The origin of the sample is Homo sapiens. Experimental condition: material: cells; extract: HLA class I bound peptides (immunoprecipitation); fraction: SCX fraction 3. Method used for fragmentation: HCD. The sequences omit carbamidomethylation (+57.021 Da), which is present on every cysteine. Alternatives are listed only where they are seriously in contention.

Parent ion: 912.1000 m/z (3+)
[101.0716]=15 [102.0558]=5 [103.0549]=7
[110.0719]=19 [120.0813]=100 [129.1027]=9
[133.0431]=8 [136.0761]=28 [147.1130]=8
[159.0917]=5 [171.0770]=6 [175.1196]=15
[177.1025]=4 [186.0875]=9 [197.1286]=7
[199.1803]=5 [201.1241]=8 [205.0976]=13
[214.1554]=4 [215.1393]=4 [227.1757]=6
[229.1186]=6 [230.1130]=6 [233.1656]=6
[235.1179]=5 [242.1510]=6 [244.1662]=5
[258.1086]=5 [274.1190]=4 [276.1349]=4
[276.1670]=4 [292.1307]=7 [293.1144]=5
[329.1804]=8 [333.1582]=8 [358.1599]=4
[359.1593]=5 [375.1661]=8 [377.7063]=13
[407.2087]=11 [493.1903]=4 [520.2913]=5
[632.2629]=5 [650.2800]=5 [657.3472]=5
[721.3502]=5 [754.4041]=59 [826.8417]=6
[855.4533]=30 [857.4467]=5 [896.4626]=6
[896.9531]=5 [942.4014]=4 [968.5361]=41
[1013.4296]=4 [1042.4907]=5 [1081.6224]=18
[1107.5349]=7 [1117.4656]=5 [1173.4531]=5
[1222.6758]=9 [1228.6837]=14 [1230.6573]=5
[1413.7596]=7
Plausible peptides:
1. FGSTQEYEACFGQFILTPHIMTR at M+1	high
Modifications: only the fixed ones | Monoisotopic mass: 2732.2727 Da | Matched intensity: 81% | From protein: Multifunctional protein CAD (CAD, P27708) | Species: Homo sapiens | Precursor neutral mass: 2733.278 Da (M+1 peak) | Residues whose order the peaks leave open: F1-G2, T4-E6, Y7-E8, G12-Q13
Labelled peaks:
m/z 175.12: y1 +R
m/z 276.17: y2 +T
m/z 407.21: y3 +M
m/z 520.29: y4 +I
m/z 657.35: y5 +H
m/z 329.18: y5²⁺
m/z 754.40: y6 +P
m/z 377.71: y6²⁺
m/z 855.45: y7 +T
m/z 968.54: y8 +L
m/z 1081.62: y9 +I
m/z 1228.68: y10 +F
m/z 1413.76: y12 +GQ
m/z 896.46: y15²⁺ +ACF
m/z 205.10: b2 +FG
m/z 292.13: b3 +S
m/z 650.28: b6 +TQE
m/z 1013.43: b9 +YEA
m/z 1173.45: b10 +C
m/z 274.12: b3-H2O
m/z 375.17: b4-H2O
m/z 632.26: b6-H2O
m/z 177.10: a2
m/z 186.09: internal GQ
m/z 197.13: internal LT-H2O
m/z 199.18: internal IL-CO
m/z 215.14: internal LT
m/z 227.18: internal IL
m/z 230.11: internal TQ
m/z 235.12: internal PH
m/z 258.11: internal QE
m/z 276.13: internal QF
m/z 293.11: internal EY
m/z 333.16: internal FGQ
m/z 359.16: internal TQE
m/z 493.19: internal CFGQ
m/z 101.07: immonium Q
m/z 102.06: immonium E
m/z 110.07: immonium H
m/z 120.08: immonium F
m/z 133.04: immonium C(cam)
m/z 136.08: immonium Y